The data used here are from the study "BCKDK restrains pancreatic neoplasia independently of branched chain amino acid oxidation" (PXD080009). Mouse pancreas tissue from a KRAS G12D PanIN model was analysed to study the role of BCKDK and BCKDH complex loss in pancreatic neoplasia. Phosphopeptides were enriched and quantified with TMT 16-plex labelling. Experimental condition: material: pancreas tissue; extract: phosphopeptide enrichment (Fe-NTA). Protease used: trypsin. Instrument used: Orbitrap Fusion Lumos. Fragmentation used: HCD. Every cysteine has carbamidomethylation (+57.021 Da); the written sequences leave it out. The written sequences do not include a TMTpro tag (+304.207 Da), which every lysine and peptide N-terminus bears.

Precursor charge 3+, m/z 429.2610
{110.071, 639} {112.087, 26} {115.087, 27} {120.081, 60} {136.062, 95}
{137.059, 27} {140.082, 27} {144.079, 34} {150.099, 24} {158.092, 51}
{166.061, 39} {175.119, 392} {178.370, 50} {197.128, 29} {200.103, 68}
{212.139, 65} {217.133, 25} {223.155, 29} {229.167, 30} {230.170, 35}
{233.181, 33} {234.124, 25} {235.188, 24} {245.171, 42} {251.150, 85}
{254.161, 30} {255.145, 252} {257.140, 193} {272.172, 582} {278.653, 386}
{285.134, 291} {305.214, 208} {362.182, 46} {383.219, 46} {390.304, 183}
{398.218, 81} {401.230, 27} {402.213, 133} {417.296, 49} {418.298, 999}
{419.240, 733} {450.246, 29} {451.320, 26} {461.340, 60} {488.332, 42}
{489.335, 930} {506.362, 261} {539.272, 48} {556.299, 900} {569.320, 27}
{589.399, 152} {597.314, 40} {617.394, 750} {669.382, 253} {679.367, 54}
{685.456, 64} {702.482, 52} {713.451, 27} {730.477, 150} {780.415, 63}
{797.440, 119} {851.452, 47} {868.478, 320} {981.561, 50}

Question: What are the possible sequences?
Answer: LAQIHFPR (confidence 0.99)

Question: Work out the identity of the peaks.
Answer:
  110.071 immonium H
  112.087 immonium R-NH3
  120.081 immonium F
  158.092 y(1)-NH3
  175.119 y(1)
  200.103 internal-AQ
  223.155 internal-IH-CO
  251.150 internal-IH
  254.161 y(2)-H2O
  255.145 y(2)-NH3
  257.140 internal-HF-CO
  272.172 y(2)
  278.653 y(4)++
  285.134 internal-HF
  305.214 cleaved tag
  390.304 a(1)
  398.218 internal-IHF
  401.230 y(3)-H2O
  402.213 y(3)-NH3
  418.298 b(1)
  419.240 y(3)
  450.246 internal-AQIH
  461.340 a(2)
  489.335 b(2)
  539.272 y(4)-NH3
  556.299 y(4)
  589.399 a(3)
  617.394 b(3)
  669.382 y(5)
  702.482 a(4)
  713.451 b(4)-NH3
  730.477 b(4)
  780.415 y(6)-NH3
  797.440 y(6)
  851.452 y(7)-NH3
  868.478 y(7)

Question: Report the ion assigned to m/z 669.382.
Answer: The peak at m/z 669.382 is assigned to y(5), which represents the last 5 residues (IHFPR), charge 1+.

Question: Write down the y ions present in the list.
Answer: y1, y2, y3, y4, y5, y6 and y7.

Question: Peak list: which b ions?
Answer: b1, b2, b3 and b4.